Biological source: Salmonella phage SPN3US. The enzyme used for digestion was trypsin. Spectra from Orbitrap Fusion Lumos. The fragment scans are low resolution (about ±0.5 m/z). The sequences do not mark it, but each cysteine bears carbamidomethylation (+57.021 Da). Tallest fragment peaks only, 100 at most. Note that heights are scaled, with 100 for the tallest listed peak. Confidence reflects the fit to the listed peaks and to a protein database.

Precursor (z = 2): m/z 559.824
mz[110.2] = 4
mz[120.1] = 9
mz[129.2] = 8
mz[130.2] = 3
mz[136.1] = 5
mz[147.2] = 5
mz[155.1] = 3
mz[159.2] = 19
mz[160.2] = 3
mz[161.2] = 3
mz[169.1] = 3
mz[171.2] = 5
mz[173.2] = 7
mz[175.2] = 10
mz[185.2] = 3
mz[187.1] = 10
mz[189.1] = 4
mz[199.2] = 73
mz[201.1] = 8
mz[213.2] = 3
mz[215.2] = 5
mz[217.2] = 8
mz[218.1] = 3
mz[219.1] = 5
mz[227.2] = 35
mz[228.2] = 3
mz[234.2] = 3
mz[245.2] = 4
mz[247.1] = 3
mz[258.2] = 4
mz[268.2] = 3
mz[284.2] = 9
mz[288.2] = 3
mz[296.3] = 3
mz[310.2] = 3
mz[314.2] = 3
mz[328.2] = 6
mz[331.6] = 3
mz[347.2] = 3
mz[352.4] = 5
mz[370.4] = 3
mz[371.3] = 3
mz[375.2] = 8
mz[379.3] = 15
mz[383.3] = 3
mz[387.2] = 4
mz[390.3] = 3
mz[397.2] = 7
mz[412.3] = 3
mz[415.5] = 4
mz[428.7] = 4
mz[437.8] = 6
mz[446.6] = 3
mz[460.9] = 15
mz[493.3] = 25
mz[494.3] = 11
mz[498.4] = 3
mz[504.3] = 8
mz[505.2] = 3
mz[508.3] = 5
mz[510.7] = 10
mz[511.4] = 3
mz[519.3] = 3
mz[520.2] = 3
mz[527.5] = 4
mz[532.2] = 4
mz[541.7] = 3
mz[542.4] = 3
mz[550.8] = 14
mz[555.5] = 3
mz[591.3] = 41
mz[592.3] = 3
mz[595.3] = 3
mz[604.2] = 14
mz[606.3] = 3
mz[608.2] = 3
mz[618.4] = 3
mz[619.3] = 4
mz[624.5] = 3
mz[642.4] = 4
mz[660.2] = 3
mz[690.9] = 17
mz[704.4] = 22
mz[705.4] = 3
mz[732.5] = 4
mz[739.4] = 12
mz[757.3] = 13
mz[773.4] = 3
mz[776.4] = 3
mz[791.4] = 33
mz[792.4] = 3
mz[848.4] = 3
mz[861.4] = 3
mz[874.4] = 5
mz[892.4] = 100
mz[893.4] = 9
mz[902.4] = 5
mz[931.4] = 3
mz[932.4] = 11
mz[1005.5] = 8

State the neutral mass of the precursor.
1117.633 Da, found by subtracting 1.00728 from the m/z and multiplying the difference by 2.

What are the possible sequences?
LLTSLSESIR (prob. 0.99)

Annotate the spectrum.
ion	m/z
y_8	892.4
a_2	199.2
y_5	591.3
b_2	227.2
y_7	791.4
y_6	704.4
prec-H2O^2	550.8
y_1	175.2
y_8 iso1	893.4
y_9	1005.5
y_4	504.3
y_3	375.2
b_4-H2O	397.2
b_3	328.2
y_7 iso1	792.4
b_3-H2O	310.2
y_6 iso1	705.4
y_2	288.2
y_5 iso1	592.3
y_4 iso1	505.2
y_7-H2O	773.4

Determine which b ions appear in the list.
b2 and b3.

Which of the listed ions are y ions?
y1, y2, y3, y4, y5, y6, y7, y8 and y9.

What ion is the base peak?
The peak at m/z 892.4 is the ion y_8, which here means the last 8 residues (TSLSESIR), charge 1+.